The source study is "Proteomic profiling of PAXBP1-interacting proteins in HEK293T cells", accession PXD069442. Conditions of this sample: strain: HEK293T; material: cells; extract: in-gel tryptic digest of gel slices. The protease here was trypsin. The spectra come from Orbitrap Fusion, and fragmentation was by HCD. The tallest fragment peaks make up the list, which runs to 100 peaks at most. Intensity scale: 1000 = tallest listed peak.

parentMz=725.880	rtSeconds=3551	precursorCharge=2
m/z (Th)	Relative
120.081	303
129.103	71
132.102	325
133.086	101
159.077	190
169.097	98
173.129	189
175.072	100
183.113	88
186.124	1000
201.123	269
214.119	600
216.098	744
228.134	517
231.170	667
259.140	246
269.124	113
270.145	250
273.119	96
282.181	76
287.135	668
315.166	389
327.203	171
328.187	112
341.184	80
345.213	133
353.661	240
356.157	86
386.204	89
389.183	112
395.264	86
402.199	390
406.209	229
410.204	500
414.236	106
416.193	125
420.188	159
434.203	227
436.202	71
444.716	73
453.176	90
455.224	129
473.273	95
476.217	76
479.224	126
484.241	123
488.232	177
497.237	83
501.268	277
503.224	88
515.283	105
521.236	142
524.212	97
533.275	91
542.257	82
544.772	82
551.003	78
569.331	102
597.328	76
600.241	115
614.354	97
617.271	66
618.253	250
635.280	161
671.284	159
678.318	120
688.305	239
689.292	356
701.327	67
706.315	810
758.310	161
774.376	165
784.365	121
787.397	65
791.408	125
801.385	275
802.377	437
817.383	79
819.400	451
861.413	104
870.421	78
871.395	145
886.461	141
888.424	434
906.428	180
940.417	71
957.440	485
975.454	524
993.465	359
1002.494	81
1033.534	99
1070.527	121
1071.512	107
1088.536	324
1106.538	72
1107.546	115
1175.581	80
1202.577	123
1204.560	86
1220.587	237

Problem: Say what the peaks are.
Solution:
120.081 imm F
132.102 y1
159.077 b2
173.129 int. LS-28
175.072 int. SS
183.113 int. LS-18
186.124 int. NV-28
201.123 int. LS
214.119 int. NV
216.098 b3
228.134 int. LN
231.170 y2
259.140 a4
269.124 b4-18
273.119 int. SNA
287.135 b4
315.166 int. SLN
327.203 y3-18
328.187 y3-17
345.213 y3
386.204 int. SNAL
402.199 int. SSLN
406.209 a5
414.236 int. SLNV
416.193 b5-18
420.188 int. AFSN
434.203 b5
503.224 b6-18
521.236 b6
614.354 y6-18
617.271 b7-18
618.253 b7-17
635.280 b7
678.318 a8
688.305 b8-18
689.292 b8-17
706.315 b8
791.408 a9
801.385 b9-18
802.377 b9-17
819.400 b9
888.424 b10-18
906.428 b10
975.454 b11-18
993.465 b11
1088.536 b12-18
1106.538 b12
1202.577 b13-18
1220.587 b13

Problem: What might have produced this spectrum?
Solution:
  TGGAFSNALSSLNVL (very high, 99%)

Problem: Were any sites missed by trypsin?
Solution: None were missed.

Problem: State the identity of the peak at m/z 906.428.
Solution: The peak at m/z 906.428 belongs to b10, i.e. the first 10 residues (TGGAFSNALS), charge 1+.

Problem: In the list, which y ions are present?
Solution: y1, y2 and y3.

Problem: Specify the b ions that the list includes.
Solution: b2, b3, b4, b5, b6, b7, b8, b9, b10, b11, b12 and b13.